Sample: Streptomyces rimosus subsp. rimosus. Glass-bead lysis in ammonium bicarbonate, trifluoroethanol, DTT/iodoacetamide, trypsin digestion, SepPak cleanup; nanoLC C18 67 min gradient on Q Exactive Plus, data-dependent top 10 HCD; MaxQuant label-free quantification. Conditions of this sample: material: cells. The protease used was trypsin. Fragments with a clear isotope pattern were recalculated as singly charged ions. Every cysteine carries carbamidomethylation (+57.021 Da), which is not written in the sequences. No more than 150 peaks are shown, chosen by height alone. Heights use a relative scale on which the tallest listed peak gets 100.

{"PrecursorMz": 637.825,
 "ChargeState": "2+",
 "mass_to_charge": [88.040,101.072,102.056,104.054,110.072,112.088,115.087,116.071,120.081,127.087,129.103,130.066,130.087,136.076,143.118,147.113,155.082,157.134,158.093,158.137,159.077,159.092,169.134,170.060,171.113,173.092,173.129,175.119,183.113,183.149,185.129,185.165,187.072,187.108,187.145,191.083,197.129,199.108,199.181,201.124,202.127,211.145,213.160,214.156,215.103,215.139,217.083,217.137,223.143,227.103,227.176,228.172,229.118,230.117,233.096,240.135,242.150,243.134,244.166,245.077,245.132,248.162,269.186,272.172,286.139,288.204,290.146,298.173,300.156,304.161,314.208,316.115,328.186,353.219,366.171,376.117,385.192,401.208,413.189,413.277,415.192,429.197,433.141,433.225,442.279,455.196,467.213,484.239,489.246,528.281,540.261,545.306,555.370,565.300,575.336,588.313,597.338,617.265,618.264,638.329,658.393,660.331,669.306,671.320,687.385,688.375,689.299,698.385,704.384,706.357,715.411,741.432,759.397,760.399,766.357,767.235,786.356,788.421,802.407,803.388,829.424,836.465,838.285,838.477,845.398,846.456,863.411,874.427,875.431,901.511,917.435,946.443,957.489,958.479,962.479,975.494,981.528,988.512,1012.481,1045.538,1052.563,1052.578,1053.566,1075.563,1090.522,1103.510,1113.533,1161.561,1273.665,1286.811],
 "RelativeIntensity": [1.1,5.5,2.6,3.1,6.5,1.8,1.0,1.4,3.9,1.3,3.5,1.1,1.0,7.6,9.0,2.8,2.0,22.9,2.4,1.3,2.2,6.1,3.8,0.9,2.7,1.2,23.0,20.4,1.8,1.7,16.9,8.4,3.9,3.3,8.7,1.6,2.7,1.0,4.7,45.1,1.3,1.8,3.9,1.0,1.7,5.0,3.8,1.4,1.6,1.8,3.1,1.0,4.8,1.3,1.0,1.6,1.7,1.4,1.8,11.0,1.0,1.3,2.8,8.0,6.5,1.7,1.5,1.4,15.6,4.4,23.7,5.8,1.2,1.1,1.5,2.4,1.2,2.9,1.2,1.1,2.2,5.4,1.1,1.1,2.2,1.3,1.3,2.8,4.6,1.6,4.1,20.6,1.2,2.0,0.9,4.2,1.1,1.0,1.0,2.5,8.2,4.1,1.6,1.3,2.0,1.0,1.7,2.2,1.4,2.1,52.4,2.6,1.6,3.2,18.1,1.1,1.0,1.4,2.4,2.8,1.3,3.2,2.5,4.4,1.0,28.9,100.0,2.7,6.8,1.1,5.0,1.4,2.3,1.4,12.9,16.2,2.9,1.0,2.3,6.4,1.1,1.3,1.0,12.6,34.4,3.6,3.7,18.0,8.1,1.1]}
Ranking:
  LADEMGLLQER (almost certain, 99%)
Modified residues: none
Molecular formula: C53H91N15O19S
Calculated monoisotopic mass: 1273.6336 Da
Intensity explained: 36%
Bond coverage: 9 of 10
Species: Streptomyces rimosus
Specificity: one end was not made by the enzyme
Identified fragments: 88.040 D immonium | 101.072 Q immonium | 102.056 E immonium | 104.054 M immonium | 112.088 R-NH3 immonium | 157.134 a2 | 158.093 y1-NH3 | 158.137 a2 13C | 175.119 y1 | 185.129 b2 | 300.156 b3 | 304.161 y2 | 316.115 internal ADE | 376.117 internal DEM | 415.192 y3-NH3 | 429.197 b4 | 433.141 internal DEMG | 528.281 y4-NH3 | 545.306 y4 | 617.265 b6 | 658.393 y5 | 698.385 y6-NH3 | 715.411 y6 | 829.424 y7-NH3 | 846.456 y7 | 957.489 y8-H2O | 975.494 y8 | 1090.522 y9 | 1161.561 y10